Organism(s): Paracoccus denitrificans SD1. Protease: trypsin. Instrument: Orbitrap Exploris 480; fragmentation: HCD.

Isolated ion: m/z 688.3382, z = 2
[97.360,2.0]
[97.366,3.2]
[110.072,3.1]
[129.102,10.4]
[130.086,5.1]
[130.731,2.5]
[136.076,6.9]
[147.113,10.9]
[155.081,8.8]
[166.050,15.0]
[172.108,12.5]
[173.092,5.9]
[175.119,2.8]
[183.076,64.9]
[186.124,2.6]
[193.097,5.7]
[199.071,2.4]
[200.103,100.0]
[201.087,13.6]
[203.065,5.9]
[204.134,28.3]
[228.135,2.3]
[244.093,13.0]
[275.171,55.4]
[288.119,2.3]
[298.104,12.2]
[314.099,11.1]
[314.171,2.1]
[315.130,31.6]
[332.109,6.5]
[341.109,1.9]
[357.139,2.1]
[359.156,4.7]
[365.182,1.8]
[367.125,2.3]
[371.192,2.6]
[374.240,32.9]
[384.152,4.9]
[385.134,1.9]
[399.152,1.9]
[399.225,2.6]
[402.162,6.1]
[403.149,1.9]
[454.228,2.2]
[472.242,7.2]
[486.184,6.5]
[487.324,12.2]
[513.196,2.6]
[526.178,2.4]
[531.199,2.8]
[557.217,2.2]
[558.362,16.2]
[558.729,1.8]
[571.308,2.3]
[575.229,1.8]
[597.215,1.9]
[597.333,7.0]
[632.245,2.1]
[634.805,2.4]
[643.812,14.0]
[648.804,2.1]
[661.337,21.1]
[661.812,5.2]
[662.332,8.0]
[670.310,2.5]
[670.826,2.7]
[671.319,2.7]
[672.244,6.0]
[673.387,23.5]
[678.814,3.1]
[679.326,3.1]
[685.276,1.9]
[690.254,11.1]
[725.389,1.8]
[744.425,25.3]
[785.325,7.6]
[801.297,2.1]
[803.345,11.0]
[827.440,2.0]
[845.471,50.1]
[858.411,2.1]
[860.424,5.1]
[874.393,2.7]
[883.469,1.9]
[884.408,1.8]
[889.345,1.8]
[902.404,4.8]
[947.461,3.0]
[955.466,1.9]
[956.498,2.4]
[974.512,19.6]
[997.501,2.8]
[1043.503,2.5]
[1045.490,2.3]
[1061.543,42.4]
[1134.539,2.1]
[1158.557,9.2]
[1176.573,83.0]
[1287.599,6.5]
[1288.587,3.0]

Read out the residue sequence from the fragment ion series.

The neutral mass of the precursor (m/z 688.3382, 2+) is 1374.662 Da.

From a start of water plus a proton (19.018), the y ions read from the C-terminal end:
y1 147.113: +128.095 = K
y2 204.134: +57.021 = G
y3 275.171: +71.037 = A
y4 374.240: +99.069 = V
y5 487.324: +113.084 = L/I
y6 558.362: +71.038 = A
y7 673.387: +115.025 = D
y8 744.425: +71.038 = A
y9 845.471: +101.046 = T
y10 974.512: +129.041 = E
y11 1061.543: +87.031 = S
y12 1176.573: +115.030 = D
Delta mass, final y ion to intact peptide (MH+): 199.10 = a gap that could be A + Q

b series, N-terminal end first, starting from the mass of a proton (1.007):
b2 200.103: +199.096 = a gap that could be A + Q
b3 315.130: +115.027 = D
b4 402.162: +87.032 = S
b5 531.199: +129.037 = E
b(n) 889.345: +358.146 = an unassigned stretch

The steps fix <gap 199.096>DSETADALVAGK, where a mass stands for residues that they leave open. Leu and Ile weigh the same, so both are written L.

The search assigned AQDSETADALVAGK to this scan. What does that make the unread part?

Gap 199.096 -> AQ (199.096)
Whole peptide: calculated 1374.663 Da, measured 1374.662.

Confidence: near certain
Peak assignments: 129.10 y1-18, 130.09 y1-17, 147.11 y1, 155.08 internal-TA-18, 172.11 a2, 173.09 internal-TA, 183.08 b2-17, 186.12 y2-18, 200.10 b2, 203.07 internal-DS, 204.13 y2, 228.14 internal-VAG, 244.09 internal-QD, 275.17 y3, 288.12 internal-TAD, 298.10 b3-17, 314.10 internal-DSE-18, 315.13 b3, 332.11 internal-DSE, 359.16 internal-TADA, 371.19 internal-ADAL, 374.24 y4, 384.15 b4-18, 385.13 b4-17, 399.23 internal-DALV, 402.16 b4, 487.32 y5, 513.20 b5-18, 531.20 b5, 558.36 y6, 643.81 y13-18^2, 673.39 y7, 679.33 precursor-18^2, 685.28 b7-18, 744.43 y8, 845.47 y9, 889.35 b9, 956.50 y10-18, 974.51 y10, 1061.54 y11, 1158.56 y12-18, 1176.57 y12, 1287.60 y13-17